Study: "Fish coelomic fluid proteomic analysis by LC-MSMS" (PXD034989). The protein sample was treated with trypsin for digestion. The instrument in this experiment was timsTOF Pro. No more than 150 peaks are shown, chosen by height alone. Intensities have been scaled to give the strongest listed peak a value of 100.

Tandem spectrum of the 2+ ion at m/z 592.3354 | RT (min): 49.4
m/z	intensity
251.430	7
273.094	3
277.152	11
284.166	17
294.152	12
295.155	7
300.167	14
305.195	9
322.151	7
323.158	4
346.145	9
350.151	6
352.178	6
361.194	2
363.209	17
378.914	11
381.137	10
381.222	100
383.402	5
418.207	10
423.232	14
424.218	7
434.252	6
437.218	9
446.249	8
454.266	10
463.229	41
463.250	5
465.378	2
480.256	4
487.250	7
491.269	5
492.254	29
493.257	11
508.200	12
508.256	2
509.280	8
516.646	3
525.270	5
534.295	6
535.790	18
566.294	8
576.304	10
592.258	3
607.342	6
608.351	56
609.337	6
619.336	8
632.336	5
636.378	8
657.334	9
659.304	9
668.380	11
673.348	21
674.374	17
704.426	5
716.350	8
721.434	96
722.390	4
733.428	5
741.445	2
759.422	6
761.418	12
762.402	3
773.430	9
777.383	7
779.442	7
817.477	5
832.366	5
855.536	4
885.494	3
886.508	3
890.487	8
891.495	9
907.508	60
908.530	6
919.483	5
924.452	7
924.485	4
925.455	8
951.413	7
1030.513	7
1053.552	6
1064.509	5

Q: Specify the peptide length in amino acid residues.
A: 9 residues long.

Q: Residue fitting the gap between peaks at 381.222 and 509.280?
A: Gap: 128.058 | Match: glutamine (Q) | Residue mass: 128.059

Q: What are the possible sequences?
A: {"LYWLVQPHK": "99%"}

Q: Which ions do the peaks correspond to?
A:
277.15 → b2
284.17 → y2
300.17 → internal WL
322.15 → internal YW-28
350.15 → internal YW
363.21 → y3-18
381.22 → y3
454.27 → y7^2+
463.23 → b3
491.27 → y4-18
492.25 → y4-17
493.26 → y4-17 iso1
509.28 → y4
535.79 → y8^2+
576.30 → b4
608.35 → y5
721.43 → y6
890.49 → y7-17
891.50 → y7-17 iso1
907.51 → y7
1053.55 → y8-17

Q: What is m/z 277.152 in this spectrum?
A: The peak at m/z 277.152 is the ion b2, which here means the first 2 residues (LY), charge 1+.

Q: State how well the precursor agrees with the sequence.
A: The error is +1.1 ppm relative to the theoretical m/z of 592.3348.